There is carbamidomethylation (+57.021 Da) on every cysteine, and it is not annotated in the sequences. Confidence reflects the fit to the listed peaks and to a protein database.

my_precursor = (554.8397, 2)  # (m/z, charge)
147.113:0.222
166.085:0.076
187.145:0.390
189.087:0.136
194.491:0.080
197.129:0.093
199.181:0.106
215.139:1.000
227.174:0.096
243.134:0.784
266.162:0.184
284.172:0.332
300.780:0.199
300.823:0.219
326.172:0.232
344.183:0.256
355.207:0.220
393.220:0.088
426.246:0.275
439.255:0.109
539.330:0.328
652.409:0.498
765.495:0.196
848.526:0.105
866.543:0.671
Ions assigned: y1+ = 147.113, internal LL-CO = 199.181, a2+ = 215.139, internal LL = 227.174, b2+ = 243.134, y2-H2O+ = 266.162, y2+ = 284.172, b3-H2O+ = 326.172, b3+ = 344.183, y3+ = 355.207, y4+ = 426.246, b4-H2O+ = 439.255, y5+ = 539.330, y6+ = 652.409, y7+ = 765.495, y8-H2O+ = 848.526, y8+ = 866.543
Match: LETLLLAAHK 99%
PTMs: none | Theoretical neutral mass: 1107.6652 Da | Intensity explained: 81% | Backbone bonds with an ion: 8 of 9 | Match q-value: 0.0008 | Protein: Glucokinase regulatory protein (Gckr, Q07071) | Location: 270-279 | Protein's organism: Rattus norvegicus | Specificity: one end was not made by the enzyme | Order not fixed by the main ion series: L1-E2

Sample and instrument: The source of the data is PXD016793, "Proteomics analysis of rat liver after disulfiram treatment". organism=Rattus norvegicus. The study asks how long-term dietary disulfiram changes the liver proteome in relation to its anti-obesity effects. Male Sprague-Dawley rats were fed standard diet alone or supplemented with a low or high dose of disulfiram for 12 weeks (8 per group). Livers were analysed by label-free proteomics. Sample details: strain: Sprague-Dawley; material: liver; treatment: disulfiram; dose: 100 mg/kg body weight; medium: standard diet; time: 12 weeks. The digestion used trypsin. MS2 spectra: HCD, acquired on Q Exactive.